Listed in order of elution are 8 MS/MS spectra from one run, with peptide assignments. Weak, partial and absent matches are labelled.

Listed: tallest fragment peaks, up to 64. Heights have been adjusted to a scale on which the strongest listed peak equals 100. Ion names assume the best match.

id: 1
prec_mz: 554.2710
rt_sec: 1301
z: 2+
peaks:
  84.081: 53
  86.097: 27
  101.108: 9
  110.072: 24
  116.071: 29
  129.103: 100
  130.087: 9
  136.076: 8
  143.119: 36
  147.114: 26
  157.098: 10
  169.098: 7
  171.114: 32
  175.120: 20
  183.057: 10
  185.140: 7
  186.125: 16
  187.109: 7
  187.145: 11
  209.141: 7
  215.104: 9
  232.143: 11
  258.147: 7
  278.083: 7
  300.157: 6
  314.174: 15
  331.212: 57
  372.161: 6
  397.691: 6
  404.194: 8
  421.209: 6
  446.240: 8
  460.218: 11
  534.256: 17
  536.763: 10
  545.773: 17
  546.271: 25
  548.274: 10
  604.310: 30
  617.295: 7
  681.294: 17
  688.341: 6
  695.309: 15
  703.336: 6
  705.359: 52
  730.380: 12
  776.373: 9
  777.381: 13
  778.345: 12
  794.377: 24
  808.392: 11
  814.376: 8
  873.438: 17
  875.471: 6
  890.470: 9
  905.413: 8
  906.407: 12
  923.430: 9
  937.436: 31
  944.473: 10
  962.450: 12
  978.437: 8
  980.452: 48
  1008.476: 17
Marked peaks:
| m/z | ion |
|---|---|
| 147.114 | y1 +K |
| 534.256 | y5 |
| 681.294 | y6 +M(ox) |
| 794.377 | y7 +L |
| 397.691 | y7(2+) |
| 937.436 | y8 +E(me) |
| 1008.476 | y9 +A |
| 171.114 | b2 +VA |
| 314.174 | b3 +E(me) |
| 129.103 | y1-18 |
| 130.087 | y1-17 |
| 258.147 | y2-18 |
| 617.295 | y6-64 |
| 730.380 | y7-64 |
| 776.373 | y7-18 |
| 873.438 | y8-64 |
| 460.218 | y8-18(2+) |
| 944.473 | y9-64 |
| 814.376 | b8-18 |
| 143.119 | a2 |
| 84.081 | immonium K-17 |
| 86.097 | immonium L/I |
| 101.108 | immonium K |
Candidate: VAE(me)LM(ox)GNSEK (90%)
Molecular formula: C45H78N12O18S

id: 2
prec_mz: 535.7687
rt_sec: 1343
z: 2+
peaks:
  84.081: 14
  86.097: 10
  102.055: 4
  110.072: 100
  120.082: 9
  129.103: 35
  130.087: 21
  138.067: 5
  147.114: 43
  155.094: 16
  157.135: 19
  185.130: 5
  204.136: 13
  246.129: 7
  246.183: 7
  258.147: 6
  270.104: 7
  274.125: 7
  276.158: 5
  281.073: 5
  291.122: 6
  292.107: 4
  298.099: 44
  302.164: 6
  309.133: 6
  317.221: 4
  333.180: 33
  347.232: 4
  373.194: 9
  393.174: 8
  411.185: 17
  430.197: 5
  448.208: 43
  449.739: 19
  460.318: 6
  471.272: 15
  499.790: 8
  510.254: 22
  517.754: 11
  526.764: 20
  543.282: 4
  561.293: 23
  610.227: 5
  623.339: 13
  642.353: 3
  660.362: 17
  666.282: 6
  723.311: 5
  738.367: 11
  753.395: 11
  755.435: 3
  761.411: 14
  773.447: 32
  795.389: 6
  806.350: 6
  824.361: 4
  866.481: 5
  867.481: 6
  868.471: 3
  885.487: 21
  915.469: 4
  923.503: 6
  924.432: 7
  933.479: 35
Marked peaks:
| m/z | ion |
|---|---|
| 147.114 | y1 +K |
| 276.158 | y2 +E |
| 333.180 | y3 +G |
| 448.208 | y4 +N(deam) |
| 561.293 | y5 +L |
| 660.362 | y6 +V |
| 773.447 | y7 +I |
| 933.479 | y8 +C(cam) |
| 298.099 | b2 +HC(cam) |
| 411.185 | b3 +I |
| 510.254 | b4 +V |
| 623.339 | b5 +L |
| 738.367 | b6 +N(deam) |
| 795.389 | b7 +G |
| 924.432 | b8 +E |
| 129.103 | y1-18 |
| 130.087 | y1-17 |
| 258.147 | y2-18 |
| 430.197 | y4-18 |
| 543.282 | y5-18 |
| 642.353 | y6-18 |
| 755.435 | y7-18 |
| 915.469 | y8-18 |
| 393.174 | b3-18 |
| 270.104 | a2 |
| 526.764 | precursor-18(2+) |
| 246.129 | internal-C(cam)I-28 |
| 274.125 | internal-C(cam)I |
| 373.194 | internal-C(cam)IV |
| 84.081 | immonium K-17 |
| 86.097 | immonium L/I |
| 102.055 | immonium E |
| 110.072 | immonium H |
Candidate: HC(cam)IVLN(deam)GEK (99%)
Molecular formula: C45H75N13O15S

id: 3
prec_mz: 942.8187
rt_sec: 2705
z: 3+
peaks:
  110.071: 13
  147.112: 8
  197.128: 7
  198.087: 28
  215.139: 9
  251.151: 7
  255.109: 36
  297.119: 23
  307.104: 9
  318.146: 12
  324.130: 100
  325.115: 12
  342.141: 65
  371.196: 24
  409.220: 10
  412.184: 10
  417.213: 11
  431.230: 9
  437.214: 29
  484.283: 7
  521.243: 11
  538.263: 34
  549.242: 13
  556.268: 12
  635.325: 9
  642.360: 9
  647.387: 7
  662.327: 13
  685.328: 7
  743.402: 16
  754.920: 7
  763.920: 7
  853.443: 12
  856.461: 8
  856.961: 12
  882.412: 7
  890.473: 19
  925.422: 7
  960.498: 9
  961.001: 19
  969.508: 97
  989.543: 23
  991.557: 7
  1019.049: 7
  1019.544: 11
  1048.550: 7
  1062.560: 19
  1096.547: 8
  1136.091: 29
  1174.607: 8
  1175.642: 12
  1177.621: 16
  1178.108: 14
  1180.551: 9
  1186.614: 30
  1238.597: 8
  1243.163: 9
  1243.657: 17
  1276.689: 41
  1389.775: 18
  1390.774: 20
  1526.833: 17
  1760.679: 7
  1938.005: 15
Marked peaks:
| m/z | ion |
|---|---|
| 147.112 | y1 +K |
| 484.283 | y4 +LHS |
| 642.360 | y6 +GT |
| 743.402 | y7 +T |
| 890.473 | y8 +F |
| 989.543 | y9 +V |
| 1175.642 | y11 +SV |
| 1276.689 | y12 +T |
| 1389.775 | y13 +I |
| 1526.833 | y14 +H |
| 763.920 | y14(2+) |
| 856.461 | y16(2+) +GQ |
| 1938.005 | y18 +PE |
| 969.508 | y18(2+) |
| 1019.049 | y19(2+) +V |
| 1062.560 | y20(2+) +S |
| 1136.091 | y21(2+) +F |
| 1186.614 | y22(2+) +T |
| 1243.163 | y23(2+) +I |
| 198.087 | b2 +(+26)-NG |
| 255.109 | b3 +G |
| 342.141 | b4 +S |
| 556.268 | b6 +IT |
| 754.920 | y14-18(2+) |
| 960.498 | y18-18(2+) |
| 961.001 | y18-17(2+) |
| 1177.621 | y22-18(2+) |
| 1178.108 | y22-17(2+) |
| 324.130 | b4-18 |
| 325.115 | b4-17 |
| 437.214 | b5-18 |
| 538.263 | b6-18 |
| 685.328 | b7-18 |
| 197.128 | internal-VP |
| 215.139 | internal-IT |
| 251.151 | internal-HI |
| 409.220 | internal-GTLH |
| 412.184 | internal-PEGQ |
| 431.230 | internal-FSVP |
| 549.242 | internal-PEGQH |
| 662.327 | internal-PEGQHI |
| 110.071 | immonium H |
| 856.961 | y16(2+) iso1 |
| 1019.544 | y19(2+) iso1 |
| 1243.657 | y23(2+) iso1 |
| 1390.774 | y13 iso1 |
Candidate: (+26)-NGGSITFSVPEGQHITSVVFTGTLHSK (90%)

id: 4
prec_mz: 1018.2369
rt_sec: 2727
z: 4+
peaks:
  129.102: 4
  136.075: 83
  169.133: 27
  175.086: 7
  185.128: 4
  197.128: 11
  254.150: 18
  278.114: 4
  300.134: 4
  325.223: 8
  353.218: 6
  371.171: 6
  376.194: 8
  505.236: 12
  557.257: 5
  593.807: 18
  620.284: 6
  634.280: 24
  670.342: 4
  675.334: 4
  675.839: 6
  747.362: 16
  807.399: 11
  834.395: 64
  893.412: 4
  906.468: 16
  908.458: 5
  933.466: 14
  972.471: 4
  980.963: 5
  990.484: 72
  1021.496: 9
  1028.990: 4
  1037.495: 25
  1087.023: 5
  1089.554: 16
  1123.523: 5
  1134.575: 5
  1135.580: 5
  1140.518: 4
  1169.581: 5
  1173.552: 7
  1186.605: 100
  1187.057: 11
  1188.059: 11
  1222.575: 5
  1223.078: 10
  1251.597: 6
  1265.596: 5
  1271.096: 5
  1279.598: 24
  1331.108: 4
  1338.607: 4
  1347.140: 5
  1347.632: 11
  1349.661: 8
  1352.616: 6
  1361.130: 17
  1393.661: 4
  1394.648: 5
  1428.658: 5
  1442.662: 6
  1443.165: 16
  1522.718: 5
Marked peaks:
| m/z | ion |
|---|---|
| 376.194 | y3 +SNR |
| 505.236 | y4 +E |
| 634.280 | y5 +E |
| 747.362 | y6 +L |
| 834.395 | y7 +S |
| 933.466 | y8 +V |
| 990.484 | y9 +G |
| 1089.554 | y10 +V |
| 1186.605 | y11 +P |
| 593.807 | y11(2+) |
| 1349.661 | y12 +Y |
| 675.334 | y12(2+) |
| 185.128 | b2 +LA |
| 557.257 | b5 +EEN |
| 670.342 | b6 +I |
| 807.399 | b7 +H |
| 906.468 | b8 +V |
| 1021.496 | b9 +D |
| 1134.575 | b10 +L |
| 1393.661 | b13 +GSD |
| 1037.495 | b19(2+) |
| 1187.057 | b21(2+) +PW(ox) |
| 1222.575 | b22(2+) +A |
| 1279.598 | b24(2+) +GG |
| 1361.130 | b25(2+) +Y |
| 1442.662 | b26(2+) +Y |
| 972.471 | y9-18 |
| 1169.581 | y11-17 |
| 1028.990 | b19-17(2+) |
| 1271.096 | b24-17(2+) |
| 1352.616 | b25-17(2+) |
| 169.133 | internal-PV-28 |
| 197.128 | internal-PV |
| 254.150 | internal-PVG |
| 278.114 | internal-GGY |
| 300.134 | internal-PW(ox) |
| 353.218 | internal-PVGV |
| 371.171 | internal-PW(ox)A |
| 136.075 | immonium Y |
| 675.839 | y12(2+) iso1 |
| 1135.580 | b10 iso1 |
| 1223.078 | b22(2+) iso1 |
| 1443.165 | b26(2+) iso1 |
Candidate: LAEENIHVDLGSDQTSLHNPW(ox)AGGYYPVGVSLEESNR (70%); or none of these (30%)

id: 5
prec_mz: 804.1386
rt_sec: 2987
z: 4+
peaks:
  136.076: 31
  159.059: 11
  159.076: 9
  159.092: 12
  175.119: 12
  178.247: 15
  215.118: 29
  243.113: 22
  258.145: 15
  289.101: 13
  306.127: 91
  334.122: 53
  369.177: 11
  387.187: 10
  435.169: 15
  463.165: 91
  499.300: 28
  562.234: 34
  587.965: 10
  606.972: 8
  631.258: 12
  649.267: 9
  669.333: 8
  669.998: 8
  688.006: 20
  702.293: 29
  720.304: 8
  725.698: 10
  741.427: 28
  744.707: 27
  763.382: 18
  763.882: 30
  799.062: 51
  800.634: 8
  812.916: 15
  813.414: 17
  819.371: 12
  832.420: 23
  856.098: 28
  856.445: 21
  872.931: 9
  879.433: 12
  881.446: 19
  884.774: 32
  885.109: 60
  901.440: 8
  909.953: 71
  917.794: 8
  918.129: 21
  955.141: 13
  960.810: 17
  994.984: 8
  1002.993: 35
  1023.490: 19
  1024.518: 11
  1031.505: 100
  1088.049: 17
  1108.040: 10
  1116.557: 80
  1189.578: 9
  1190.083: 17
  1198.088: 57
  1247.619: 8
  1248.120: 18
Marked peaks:
| m/z | ion |
|---|---|
| 175.119 | y1 +R |
| 499.300 | y4 +PIN |
| 741.427 | y6 +LE |
| 763.382 | y12(2+) |
| 812.916 | y13(2+) +V |
| 881.446 | y14(2+) +H |
| 587.965 | y14(3+) |
| 909.953 | y15(2+) +G |
| 606.972 | y15(3+) |
| 1002.993 | y16(2+) +W |
| 1031.505 | y17(2+) +G |
| 688.006 | y17(3+) |
| 1088.049 | y18(2+) +L |
| 725.698 | y18(3+) |
| 1116.557 | y19(2+) +G |
| 744.707 | y19(3+) |
| 1198.088 | y20(2+) +Y |
| 799.062 | y20(3+) |
| 1247.619 | y21(2+) +V |
| 884.774 | y23(3+) +SA |
| 917.794 | y24(3+) +V |
| 960.810 | y25(3+) +E |
| 334.122 | b2 +(+26)-C(cam)F |
| 463.165 | b3 +E |
| 562.234 | b4 +V |
| 649.267 | b5 +S |
| 720.304 | b6 +A |
| 819.371 | b7 +V |
| 872.931 | y14-17(2+) |
| 901.440 | y15-17(2+) |
| 1108.040 | y19-17(2+) |
| 1189.578 | y20-17(2+) |
| 631.258 | b5-18 |
| 702.293 | b6-18 |
| 159.059 | a1 |
| 306.127 | a2 |
| 435.169 | a3 |
| 159.076 | internal-SA |
| 258.145 | internal-VSA |
| 387.187 | internal-EVSA |
| 136.076 | immonium Y |
| 159.092 | immonium W |
| 763.882 | y12(2+) iso1 |
| 813.414 | y13(2+) iso1 |
| 885.109 | y23(3+) iso1 |
| 918.129 | y24(3+) iso1 |
| 1190.083 | y20-17(2+) iso1 |
| 1248.120 | y21(2+) iso1 |
Candidate: (+26)-C(cam)FEVSAVYGLGWGHVFNHRDDLEPINR (90%)

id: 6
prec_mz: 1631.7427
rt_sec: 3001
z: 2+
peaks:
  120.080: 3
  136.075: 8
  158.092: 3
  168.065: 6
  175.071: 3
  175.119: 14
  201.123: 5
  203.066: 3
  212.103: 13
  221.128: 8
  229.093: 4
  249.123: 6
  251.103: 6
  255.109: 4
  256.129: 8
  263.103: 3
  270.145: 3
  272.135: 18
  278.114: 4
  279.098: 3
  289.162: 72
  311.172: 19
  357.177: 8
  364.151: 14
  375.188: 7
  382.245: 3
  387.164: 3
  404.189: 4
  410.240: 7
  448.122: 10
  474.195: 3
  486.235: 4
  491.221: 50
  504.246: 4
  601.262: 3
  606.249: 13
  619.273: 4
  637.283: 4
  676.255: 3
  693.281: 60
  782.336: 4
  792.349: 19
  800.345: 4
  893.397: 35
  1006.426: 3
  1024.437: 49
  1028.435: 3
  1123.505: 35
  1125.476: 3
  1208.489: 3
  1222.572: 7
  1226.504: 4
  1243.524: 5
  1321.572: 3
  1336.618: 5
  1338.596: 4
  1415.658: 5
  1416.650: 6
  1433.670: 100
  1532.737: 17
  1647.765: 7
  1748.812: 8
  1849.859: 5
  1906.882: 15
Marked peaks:
| m/z | ion |
|---|---|
| 175.119 | y1 +R |
| 289.162 | y2 +N |
| 404.189 | y3 +D |
| 792.349 | b7 |
| 158.092 | y1-17 |
| 272.135 | y2-17 |
| 387.164 | y3-17 |
| 120.080 | immonium F |
| 136.075 | immonium Y |
Candidate: RYGQTGEKVWFTGQQYEHATTM(ox)NQDNR via the M+1 peak (45%); or RYGQTGEKVW(ox)FTGQQYEHATTMNQDNR via the M+1 peak (15%); or none of these (40%)
Too few site-determining ions to place the modification firmly.

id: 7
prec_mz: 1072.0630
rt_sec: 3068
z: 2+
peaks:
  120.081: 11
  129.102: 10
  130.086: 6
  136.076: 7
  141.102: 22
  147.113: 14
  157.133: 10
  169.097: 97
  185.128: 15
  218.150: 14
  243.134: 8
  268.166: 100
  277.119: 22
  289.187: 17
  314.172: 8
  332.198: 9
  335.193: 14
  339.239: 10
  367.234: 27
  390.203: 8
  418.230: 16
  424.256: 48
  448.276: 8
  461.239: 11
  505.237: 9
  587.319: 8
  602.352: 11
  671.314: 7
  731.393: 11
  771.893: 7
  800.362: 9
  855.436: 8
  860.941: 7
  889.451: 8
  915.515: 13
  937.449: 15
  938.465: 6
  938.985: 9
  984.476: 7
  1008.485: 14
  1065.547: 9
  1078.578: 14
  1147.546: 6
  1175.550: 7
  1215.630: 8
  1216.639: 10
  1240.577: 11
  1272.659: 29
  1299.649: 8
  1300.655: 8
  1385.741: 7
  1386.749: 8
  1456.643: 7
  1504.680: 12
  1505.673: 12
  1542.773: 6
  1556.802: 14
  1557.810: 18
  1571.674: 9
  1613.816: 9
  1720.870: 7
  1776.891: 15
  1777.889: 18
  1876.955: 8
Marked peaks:
| m/z | ion |
|---|---|
| 147.113 | y1 +K |
| 218.150 | y2 +A |
| 289.187 | y3 +A |
| 418.230 | y4 +E |
| 602.352 | y6 +AL |
| 731.393 | y7 +E |
| 915.515 | y9 +AI |
| 1078.578 | y10 +Y |
| 1215.630 | y11 +H |
| 1272.659 | y12 +G |
| 1385.741 | y13 +I |
| 1556.802 | y15 +GN |
| 1776.891 | y17 +GY |
| 169.097 | b2 +(+26)-AA |
| 268.166 | b3 +V |
| 367.234 | b4 +V |
| 424.256 | b5 +G |
| 587.319 | b6 +Y |
| 1065.547 | b11 |
| 1299.649 | b13 +YA |
| 129.102 | y1-18 |
| 130.086 | y1-17 |
| 141.102 | a2 |
| 339.239 | a4 |
| 157.133 | internal-AI-28 |
| 185.128 | internal-AI |
| 243.134 | internal-IE |
| 314.172 | internal-AIE |
| 136.076 | immonium Y |
| 1216.639 | y11 iso1 |
| 1300.655 | b13 iso1 |
| 1386.749 | y13 iso1 |
| 1557.810 | y15 iso1 |
| 1777.889 | y17 iso1 |
Candidate: (+26)-AAVVGYGNIGHYAIEALEAAK (90%)

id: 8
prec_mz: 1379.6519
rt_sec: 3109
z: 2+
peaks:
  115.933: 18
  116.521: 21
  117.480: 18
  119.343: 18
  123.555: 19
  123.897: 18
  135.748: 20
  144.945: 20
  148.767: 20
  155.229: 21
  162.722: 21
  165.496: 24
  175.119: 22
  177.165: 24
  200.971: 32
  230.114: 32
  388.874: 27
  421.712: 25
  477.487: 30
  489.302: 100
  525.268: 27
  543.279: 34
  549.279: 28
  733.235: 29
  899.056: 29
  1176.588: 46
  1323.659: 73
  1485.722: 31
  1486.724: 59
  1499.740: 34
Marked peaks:
| m/z | ion |
|---|---|
| 1176.588 | y11 |
| 1323.659 | y12 +F |
| 1486.724 | y13 +Y |
| 543.279 | b6 |
| 525.268 | b6-18 |
Candidate: TALGAENSVDWQYFSN(deam)AEDAVTQLK (50%); or none of these (50%)

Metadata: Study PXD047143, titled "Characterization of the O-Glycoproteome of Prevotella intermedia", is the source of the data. The sample analysed here came from Prevotella intermedia ATCC 25611 = DSM 20706. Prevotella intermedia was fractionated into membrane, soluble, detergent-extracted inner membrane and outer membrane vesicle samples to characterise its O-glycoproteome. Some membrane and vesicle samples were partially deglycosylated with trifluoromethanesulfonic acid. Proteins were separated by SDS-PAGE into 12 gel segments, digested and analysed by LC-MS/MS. Sample conditions: strain: ATCC 25611. Cleavage enzyme: trypsin. For these measurements the instrument was Orbitrap Fusion Lumos.